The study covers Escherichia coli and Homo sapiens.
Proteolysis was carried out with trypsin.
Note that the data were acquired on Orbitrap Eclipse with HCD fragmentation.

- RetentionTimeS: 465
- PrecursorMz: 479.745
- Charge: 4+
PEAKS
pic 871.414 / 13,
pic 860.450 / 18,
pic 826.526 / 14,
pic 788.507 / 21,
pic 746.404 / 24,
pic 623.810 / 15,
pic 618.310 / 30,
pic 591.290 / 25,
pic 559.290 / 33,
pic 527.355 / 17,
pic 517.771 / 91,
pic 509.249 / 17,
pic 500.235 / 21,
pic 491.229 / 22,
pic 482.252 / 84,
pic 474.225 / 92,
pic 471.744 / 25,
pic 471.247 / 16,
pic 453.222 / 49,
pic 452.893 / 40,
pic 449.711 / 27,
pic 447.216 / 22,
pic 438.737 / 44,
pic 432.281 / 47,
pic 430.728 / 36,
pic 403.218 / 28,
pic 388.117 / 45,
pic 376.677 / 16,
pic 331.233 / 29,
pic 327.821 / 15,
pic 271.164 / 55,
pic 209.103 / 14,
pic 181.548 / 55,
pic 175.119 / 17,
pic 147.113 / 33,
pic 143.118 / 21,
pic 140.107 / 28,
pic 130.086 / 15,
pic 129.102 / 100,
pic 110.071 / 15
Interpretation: GRASSHSSQTQGGGSVTK(prop)K
Posterior probability: 40%
Could also be: other (confidence 60%)
Precursor neutral mass: 1914.951 Da
Matched peaks: 110.071 -> immonium H, 129.102 -> y1-H2O, 130.086 -> y1-NH3, 147.113 -> y1, 331.233 -> y2, 376.677 -> b8-H2O++, 432.281 -> y3, 449.711 -> b9++, 491.229 -> b10-H2O++, 500.235 -> b10++